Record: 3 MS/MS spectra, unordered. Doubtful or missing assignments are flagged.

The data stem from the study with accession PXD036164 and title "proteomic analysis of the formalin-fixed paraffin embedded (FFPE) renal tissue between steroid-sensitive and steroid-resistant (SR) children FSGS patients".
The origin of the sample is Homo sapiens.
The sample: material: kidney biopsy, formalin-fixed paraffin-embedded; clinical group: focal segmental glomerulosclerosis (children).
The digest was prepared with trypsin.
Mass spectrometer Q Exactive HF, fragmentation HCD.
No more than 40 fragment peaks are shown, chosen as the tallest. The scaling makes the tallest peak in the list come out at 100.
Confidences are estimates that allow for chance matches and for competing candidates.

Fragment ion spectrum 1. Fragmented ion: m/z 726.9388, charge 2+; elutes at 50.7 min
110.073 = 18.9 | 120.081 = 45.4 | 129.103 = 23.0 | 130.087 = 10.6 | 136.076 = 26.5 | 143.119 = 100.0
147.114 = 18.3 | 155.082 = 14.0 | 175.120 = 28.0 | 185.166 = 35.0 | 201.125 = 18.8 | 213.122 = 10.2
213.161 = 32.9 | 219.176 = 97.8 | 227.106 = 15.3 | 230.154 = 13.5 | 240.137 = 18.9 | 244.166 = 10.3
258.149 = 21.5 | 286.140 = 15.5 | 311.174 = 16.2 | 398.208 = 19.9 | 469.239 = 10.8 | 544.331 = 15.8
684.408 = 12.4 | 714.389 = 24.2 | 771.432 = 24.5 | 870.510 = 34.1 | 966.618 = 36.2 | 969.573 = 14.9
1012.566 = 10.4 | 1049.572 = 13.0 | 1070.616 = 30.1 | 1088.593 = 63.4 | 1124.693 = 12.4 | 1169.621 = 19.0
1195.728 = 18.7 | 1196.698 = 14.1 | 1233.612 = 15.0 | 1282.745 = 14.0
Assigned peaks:
y1	147.114
y4	544.331
y8	966.618
y10	1124.693
y11	1195.728
y12	1282.745
b2	258.149
y1-H2O	129.103
y1-NH3	130.087
b2-H2O	240.137
b3-H2O	311.174
b4-H2O	398.208
b5-H2O	469.239
a1	143.119
a2	230.154
immonium H	110.073
immonium F	120.081
First choice: (+57.02)-LSASAPLVIHFLK (moderate, 70%)
Neutral mass: 1451.863 Da

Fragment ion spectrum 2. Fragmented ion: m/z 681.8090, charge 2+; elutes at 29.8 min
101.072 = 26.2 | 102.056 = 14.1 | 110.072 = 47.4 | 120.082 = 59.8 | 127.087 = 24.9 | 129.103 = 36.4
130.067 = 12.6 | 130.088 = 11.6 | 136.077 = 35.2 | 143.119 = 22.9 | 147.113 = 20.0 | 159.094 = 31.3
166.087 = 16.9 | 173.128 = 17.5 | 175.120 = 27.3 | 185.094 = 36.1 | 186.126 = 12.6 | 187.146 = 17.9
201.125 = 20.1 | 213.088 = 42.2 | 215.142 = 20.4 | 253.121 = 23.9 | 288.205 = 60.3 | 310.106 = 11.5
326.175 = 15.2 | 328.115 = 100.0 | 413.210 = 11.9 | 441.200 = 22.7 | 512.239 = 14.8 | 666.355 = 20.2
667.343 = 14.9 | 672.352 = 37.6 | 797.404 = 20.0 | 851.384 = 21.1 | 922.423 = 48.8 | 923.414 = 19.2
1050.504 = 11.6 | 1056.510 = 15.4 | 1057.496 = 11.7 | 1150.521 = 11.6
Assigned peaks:
y1	166.087
y2	253.121
y8	851.384
y11	1150.521
b2	213.088
b3	328.115
b4	441.200
b5	512.239
b3-H2O	310.106
a2	185.094
int(PDL)	326.175
immonium H	110.072
immonium F	120.082
immonium Y	136.077
First choice: DPDLASGHGPYSF (very high, 99%)
Modified residues: none | Neutral mass: 1361.603 Da

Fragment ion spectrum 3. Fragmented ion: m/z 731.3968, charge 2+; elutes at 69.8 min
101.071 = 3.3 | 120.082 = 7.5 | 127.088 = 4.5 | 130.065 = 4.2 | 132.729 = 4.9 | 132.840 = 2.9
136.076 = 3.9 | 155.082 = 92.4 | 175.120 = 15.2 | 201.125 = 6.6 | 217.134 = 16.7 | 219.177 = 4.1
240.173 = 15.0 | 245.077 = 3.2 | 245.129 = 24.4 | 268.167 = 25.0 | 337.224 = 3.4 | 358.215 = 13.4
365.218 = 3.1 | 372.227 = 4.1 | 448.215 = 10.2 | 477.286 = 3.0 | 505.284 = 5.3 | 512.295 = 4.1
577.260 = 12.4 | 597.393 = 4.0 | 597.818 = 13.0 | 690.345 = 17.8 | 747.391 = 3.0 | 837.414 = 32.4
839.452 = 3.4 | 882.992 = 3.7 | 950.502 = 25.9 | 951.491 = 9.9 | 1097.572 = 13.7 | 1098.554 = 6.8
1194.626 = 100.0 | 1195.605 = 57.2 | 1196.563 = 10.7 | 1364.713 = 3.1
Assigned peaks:
y1	175.120
y4	448.215
y5	577.260
y6	690.345
y7	837.414
y8	950.502
y9	1097.572
y10	1194.626
y10²⁺	597.818
y12	1364.713
b2	155.082
b3	268.167
b4	365.218
b5	512.295
a2	127.088
a3	240.173
a4	337.224
int(PF-CO)	217.134
int(PF)	245.129
int(IPF)	358.215
int(PFLF)	505.284
immonium F	120.082
First choice: PGIPFLFLEASDR (very high, 99%)
Modified residues: none | Neutral mass: 1460.779 Da